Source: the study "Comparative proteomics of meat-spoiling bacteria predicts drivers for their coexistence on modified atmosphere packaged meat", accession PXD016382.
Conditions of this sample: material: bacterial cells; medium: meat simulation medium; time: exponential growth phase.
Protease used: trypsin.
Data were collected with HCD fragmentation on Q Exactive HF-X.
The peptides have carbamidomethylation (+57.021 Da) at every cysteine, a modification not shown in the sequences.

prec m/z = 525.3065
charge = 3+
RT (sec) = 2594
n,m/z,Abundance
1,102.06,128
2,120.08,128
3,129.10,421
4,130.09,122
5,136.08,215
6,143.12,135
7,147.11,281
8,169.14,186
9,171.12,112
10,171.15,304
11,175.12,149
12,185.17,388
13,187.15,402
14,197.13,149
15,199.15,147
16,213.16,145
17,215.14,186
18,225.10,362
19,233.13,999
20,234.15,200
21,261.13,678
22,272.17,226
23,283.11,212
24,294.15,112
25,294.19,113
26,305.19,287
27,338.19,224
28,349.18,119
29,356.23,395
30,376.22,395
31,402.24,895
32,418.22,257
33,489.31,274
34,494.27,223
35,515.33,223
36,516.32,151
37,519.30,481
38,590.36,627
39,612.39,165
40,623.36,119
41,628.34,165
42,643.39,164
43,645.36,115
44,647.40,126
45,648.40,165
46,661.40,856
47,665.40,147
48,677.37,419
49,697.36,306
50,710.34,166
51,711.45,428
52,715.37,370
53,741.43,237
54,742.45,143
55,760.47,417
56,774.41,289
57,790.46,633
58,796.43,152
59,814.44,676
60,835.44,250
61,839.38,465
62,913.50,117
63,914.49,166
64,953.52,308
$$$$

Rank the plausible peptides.
KLEQESVVATLAASK
Estimated confidence: 0.99
Next best: -

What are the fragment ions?
imm. E (102.06), y1-H2O (129.10), y1-NH3 (130.09), y1 (147.11), y2 (234.15), y3 (305.19), b6-H2O++ (349.18), y4 (376.22), y5 (489.31), parent-H2O+++ (519.30), y6 (590.36), b5 (628.34), y7-H2O (643.39), y7 (661.40), b6-H2O (697.36), b6 (715.37), y8-H2O (742.45), y8 (760.47), b7-H2O (796.43), b7 (814.44), b8 (913.50)

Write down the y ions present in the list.
y1, y2, y3, y4, y5, y6, y7 and y8.

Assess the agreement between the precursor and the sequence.
Against the calculated m/z of 525.2980, the error is +16.1 ppm.

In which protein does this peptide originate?
NlpC/P60 family protein (RAK27_03750, A0AAW9JR37, Carnobacterium maltaromaticum), residues 193 to 207.

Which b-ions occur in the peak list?
b5, b6, b7 and b8.